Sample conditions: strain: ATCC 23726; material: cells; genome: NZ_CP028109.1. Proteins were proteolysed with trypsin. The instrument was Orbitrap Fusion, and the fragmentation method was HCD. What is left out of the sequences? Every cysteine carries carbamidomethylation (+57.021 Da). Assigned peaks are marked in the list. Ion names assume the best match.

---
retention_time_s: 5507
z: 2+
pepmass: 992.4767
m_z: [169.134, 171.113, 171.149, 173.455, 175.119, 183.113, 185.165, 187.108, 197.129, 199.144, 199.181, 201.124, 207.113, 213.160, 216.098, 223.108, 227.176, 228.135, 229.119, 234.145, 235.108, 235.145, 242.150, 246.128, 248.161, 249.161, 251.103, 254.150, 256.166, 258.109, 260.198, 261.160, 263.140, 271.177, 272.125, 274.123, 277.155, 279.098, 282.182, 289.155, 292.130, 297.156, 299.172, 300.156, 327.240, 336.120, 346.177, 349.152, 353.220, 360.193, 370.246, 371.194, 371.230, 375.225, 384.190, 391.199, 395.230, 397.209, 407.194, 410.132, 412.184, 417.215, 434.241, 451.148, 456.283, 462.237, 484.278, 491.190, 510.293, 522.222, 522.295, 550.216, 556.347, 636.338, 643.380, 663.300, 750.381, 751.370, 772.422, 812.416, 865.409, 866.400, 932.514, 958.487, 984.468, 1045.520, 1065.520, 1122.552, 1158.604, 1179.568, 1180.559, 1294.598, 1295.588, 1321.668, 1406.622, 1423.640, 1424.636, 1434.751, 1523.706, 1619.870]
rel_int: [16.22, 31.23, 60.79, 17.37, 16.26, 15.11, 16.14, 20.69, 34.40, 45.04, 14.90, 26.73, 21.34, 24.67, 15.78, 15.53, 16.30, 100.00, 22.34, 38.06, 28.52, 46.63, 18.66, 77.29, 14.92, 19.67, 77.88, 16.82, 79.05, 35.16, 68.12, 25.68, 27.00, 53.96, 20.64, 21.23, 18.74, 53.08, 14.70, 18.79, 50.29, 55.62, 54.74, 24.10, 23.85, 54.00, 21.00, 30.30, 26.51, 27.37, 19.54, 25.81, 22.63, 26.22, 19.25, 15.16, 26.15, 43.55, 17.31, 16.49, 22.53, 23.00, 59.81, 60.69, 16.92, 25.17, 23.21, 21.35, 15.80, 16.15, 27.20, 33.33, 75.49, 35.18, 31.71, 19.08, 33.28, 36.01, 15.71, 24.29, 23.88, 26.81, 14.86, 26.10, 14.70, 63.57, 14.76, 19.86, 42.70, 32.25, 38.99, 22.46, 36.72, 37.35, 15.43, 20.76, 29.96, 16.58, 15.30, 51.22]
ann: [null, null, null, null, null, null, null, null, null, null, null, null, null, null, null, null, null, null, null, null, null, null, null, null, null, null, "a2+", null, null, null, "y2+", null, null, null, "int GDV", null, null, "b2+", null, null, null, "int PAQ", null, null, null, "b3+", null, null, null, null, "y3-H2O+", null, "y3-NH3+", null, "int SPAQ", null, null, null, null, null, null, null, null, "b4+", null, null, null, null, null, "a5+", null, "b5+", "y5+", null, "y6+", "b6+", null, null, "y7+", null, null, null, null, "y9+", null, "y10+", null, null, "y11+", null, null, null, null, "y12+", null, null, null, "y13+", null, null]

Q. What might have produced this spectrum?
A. DYGDVLYISGEESPAQIK
Confidence: 90%